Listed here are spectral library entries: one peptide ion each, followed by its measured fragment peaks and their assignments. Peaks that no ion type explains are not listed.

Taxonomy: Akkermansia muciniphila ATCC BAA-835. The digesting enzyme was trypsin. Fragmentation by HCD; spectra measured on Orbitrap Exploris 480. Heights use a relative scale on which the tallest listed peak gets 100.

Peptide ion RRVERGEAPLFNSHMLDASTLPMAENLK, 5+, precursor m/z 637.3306
104.053 4 immonium M
110.071 8 immonium H
120.081 4 immonium F
129.102 9 y1-H2O
141.102 8 internal AP-CO
147.113 5 y1
169.097 8 internal AP
201.106 10 internal PM-CO
229.100 5 internal PM
315.131 3 internal AEN
351.202 5 b9+++
369.216 5 b6-NH3++
374.239 6 y3
401.710 90 y7++
458.250 3 y8++
550.626 14 b14+++
559.283 5 internal PLFNS
574.315 28 y5
594.307 14 b15+++
631.999 15 b16+++
670.344 65 b17+++
694.023 44 b18+++
705.360 29 y6
711.355 5 y19+++
713.384 3 b12++
723.032 19 b19+++
747.898 7 b13-H2O++
756.718 18 b20+++
794.412 5 b21+++
802.413 100 y7
825.430 9 b14++
1125.577 4 b20-H2O++
1126.048 4 b20-NH3++
P(correct): 99%

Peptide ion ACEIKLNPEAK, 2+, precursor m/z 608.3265
102.055 17 immonium E
129.102 100 y1-H2O
130.086 18 y1-NH3
147.059 19 a2
147.113 37 y1
175.053 34 b2
199.108 13 internal PE-CO
200.139 13 y2-H2O
218.150 56 y2
227.102 30 internal PE
233.060 4 internal CE
242.185 7 internal IK
286.084 5 b3-H2O
298.140 25 internal PEA
304.096 78 b3
389.186 12 a4
391.231 4 y7-H2O++
400.236 12 y7++
417.180 18 b4
426.237 5 y4-H2O
444.245 46 y4
456.780 19 y8++
512.294 20 y9-H2O++
521.302 9 y9++
541.261 4 y5-NH3
545.277 8 b5
558.288 32 y5
572.806 21 y10++
599.318 12 precursor-H2O++
599.821 14 precursor-H2O++ 13C
640.351 8 b6-H2O
653.362 8 y6-H2O
658.359 18 b6
671.372 76 y6
755.376 4 b7-NH3
772.402 31 b7
781.458 31 y7-H2O
799.468 80 y7
912.553 24 y8
998.497 17 b9
1041.598 11 y9
1069.537 7 b10
1144.601 3 y10
P(correct): 99%